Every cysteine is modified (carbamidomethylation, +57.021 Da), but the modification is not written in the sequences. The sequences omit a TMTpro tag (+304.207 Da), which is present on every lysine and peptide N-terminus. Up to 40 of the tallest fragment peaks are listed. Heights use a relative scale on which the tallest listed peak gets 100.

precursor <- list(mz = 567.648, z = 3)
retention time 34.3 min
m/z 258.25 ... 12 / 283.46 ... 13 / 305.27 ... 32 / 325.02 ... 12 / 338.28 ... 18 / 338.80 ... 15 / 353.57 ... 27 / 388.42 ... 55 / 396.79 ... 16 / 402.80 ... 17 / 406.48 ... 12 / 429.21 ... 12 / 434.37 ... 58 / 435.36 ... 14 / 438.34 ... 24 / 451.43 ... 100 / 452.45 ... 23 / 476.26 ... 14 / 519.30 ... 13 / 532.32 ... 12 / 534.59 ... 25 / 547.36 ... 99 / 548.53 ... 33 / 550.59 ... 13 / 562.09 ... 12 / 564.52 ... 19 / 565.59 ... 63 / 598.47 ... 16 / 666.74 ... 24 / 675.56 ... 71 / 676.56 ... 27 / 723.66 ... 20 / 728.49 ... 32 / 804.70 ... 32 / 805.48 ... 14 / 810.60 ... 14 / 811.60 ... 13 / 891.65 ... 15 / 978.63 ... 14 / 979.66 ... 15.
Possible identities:
- ELQESSGTNK [confident]
Modifications: only the fixed ones
Elemental formula: C59[13C]14H123N15[15N]4O26
Monoisotopic mass: 1699.9238 Da
Explained intensity: 59%
Backbone bonds with an ion: 9 of 9
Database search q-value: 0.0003
Source protein: Trimethylguanosine synthase (Tgs1, Q923W1)
Position in protein: 381-390
Precursor neutral mass: 1699.922 Da
Matched peaks:
y1	451.43
y2	565.59
y2 2+	283.46
y3	666.74
y4	723.66
y5	810.60
b1	434.37
b2	547.36
b3	675.56
b4	804.70
b5	891.65
b6	978.63
prec-H2O 3+	562.09
b1 iso1	435.36
y1 iso1	452.45
b2 iso1	548.53
b3 iso1	676.56

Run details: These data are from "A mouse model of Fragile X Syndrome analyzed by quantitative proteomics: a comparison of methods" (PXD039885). Organism: Mus musculus. The sample: material: cerebellum; tmt mix: wild type and Fmr1 knockout. Proteolysis was carried out with trypsin. MS/MS on Orbitrap Eclipse, fragmentation by HCD. Fragment m/z values are accurate only to about 0.5.